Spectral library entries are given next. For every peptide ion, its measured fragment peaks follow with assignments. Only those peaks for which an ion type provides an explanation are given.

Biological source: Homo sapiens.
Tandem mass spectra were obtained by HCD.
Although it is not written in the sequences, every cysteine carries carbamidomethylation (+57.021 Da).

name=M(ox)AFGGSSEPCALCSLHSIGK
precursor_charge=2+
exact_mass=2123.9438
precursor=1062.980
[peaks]
- 191.0842 | 48 = a2
- 204.1342 | 68 = y2
- 219.0791 | 132 = b2
- 302.1498 | 37 = b3-CH4SO
- 317.2172 | 49 = y3
- 366.1484 | 202 = b3
- 404.2498 | 181 = y4
- 416.1912 | 37 = b5-CH4SO
- 541.3088 | 207 = y5
- 549.2119 | 69 = b6-H2O
- 590.2583 | 40 = b7-CH4SO
- 719.3016 | 58 = b8-CH4SO
- 741.4317 | 52 = y7
- 765.2867 | 50 = b8-H2O
- 783.3017 | 67 = b8
- 880.4018 | 73 = y17++
- 901.4520 | 180 = y8
- 953.9468 | 166 = y18++
- 1030.9796 | 217 = parent-CH4SO++
- 1054.4652 | 48 = parent-NH3++
- 1085.5856 | 114 = y10
- 1324.6456 | 72 = y12-H2O
- 1342.6583 | 1000 = y12
- 1471.6840 | 124 = y13
- 1558.7426 | 59 = y14
- 1759.8171 | 228 = y17
//
Reliability: 0.99